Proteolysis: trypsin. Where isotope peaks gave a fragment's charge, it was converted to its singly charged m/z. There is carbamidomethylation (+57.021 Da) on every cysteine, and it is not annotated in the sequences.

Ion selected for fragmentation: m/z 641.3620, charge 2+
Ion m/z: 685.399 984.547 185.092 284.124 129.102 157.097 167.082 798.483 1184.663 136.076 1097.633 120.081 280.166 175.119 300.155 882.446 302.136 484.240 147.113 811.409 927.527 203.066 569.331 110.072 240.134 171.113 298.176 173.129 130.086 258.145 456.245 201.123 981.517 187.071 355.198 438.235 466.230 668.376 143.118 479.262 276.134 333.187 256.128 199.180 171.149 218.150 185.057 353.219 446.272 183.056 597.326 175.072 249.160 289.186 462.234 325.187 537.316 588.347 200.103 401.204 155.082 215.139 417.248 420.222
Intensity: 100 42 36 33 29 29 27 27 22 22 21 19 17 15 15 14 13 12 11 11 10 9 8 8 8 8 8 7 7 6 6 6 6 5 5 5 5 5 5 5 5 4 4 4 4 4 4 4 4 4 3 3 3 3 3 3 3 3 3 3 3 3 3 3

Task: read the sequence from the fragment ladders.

The precursor at m/z 641.3620 with charge 2+ has a neutral mass of 1280.709 Da.

We read the y series from the C-terminus, starting from water plus a proton (19.018):
y1 175.119: +156.101 = R
y3 333.187: +158.068 = a gap that fits A + S, or G + T (order open)
y4 446.272: +113.085 = L/I
y6 588.347: +142.075 = a gap consistent with A + A
y7 685.399: +97.052 = P
y8 798.483: +113.084 = L/I
y9 927.527: +129.044 = E
y10 984.547: +57.020 = G
y11 1097.633: +113.086 = L/I
y12 1184.663: +87.030 = S
From the last y ion to the whole peptide (MH+): 97.05 = P

b ladder, read from the N-terminal end, beginning with a proton (1.007):
b2 185.092: +184.085 = a gap that fits P + S (order open)
b3 298.176: +113.084 = L/I
b4 355.198: +57.022 = G
b5 484.240: +129.042 = E
b6 597.326: +113.086 = L/I

That gives PSLGELP[142.075 Da]L[158.068 Da]R; these steps do not settle the rest. L = Leu or Ile.

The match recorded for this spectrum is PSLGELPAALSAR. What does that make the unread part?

AA weighs 142.074, for the gap of 142.075.
SA weighs 158.069, for the gap of 158.068.
Its calculated mass is 1280.709 Da, and the precursor gives 1280.709.

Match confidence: confident
Peaks accounted for: {"int. LG-CO": 143.118, "a(2)": 157.097, "b(2)-H2O": 167.082, "int. LG": 171.113, "int. SL-CO": 173.129, "y(1)": 175.119, "b(2)": 185.092, "int. GE": 187.071, "int. SL": 201.123, "int. PAA": 240.134, "int. SLG": 258.145, "b(3)-H2O": 280.166, "b(3)": 298.176, "int. LGE": 300.155, "y(3)": 333.187, "int. LPAA": 353.219, "b(4)": 355.198, "y(4)": 446.272, "a(5)": 456.245, "b(5)-H2O": 466.230, "b(5)": 484.240, "a(6)": 569.331, "y(6)": 588.347, "b(6)": 597.326, "y(7)-NH3": 668.376, "y(7)": 685.399, "y(8)": 798.483, "y(9)": 927.527, "y(10)": 984.547, "y(11)": 1097.633, "y(12)": 1184.663}